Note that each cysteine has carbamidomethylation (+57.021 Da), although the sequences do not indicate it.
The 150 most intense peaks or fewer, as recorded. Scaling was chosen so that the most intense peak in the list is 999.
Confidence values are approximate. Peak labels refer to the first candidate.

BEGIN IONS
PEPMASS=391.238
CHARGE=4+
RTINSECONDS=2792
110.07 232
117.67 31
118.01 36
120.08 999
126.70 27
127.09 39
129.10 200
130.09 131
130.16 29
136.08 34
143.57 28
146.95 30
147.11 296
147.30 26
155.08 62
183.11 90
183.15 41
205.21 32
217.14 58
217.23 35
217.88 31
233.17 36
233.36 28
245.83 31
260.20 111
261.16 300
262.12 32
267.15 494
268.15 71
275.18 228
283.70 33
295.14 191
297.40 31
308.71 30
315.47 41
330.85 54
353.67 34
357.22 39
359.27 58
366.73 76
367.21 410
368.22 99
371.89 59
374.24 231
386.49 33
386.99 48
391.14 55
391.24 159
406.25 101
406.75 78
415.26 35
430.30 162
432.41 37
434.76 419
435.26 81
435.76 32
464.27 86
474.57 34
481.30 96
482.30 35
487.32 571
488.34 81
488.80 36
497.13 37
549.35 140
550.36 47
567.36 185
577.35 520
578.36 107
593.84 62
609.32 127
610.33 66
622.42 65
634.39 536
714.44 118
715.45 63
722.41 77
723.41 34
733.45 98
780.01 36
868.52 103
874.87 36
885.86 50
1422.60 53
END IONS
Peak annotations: 110.07 imm H, 120.08 imm F, 127.09 internal-GP-CO, 129.10 y1-H2O, 130.09 y1-NH3, 147.11 y1, 155.08 internal-GP, 260.20 y2, 359.27 y3, 366.73 b7-H2O 2+, 367.21 b3-NH3, 386.49 parent-H2O 4+, 406.25 y7 2+, 406.75 y7 2+ M+1, 415.26 b8-H2O 2+, 430.30 y4, 434.76 y8 2+, 464.27 b4-NH3, 481.30 b4, 482.30 b4 M+1, 488.80 b9-H2O 2+, 567.36 y5, 577.35 b5-NH3, 714.44 y6, 715.45 y6 M+1, 868.52 y8
Likeliest peptide: QVRPIVGPFHAVLK selected as M+1
Certainty: 70%
Competing matches: Q[Deamidated]VRPIVGPFHAVLK (prob. 20%)
Protein match: Fibulin-1 (FBLN1, P23142); Protein's organism: Homo sapiens; Neutral mass: 1560.923 Da (M+1 peak)

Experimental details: The analysed material came from Homo sapiens. Digested with trypsin. Precursors were fragmented using HCD.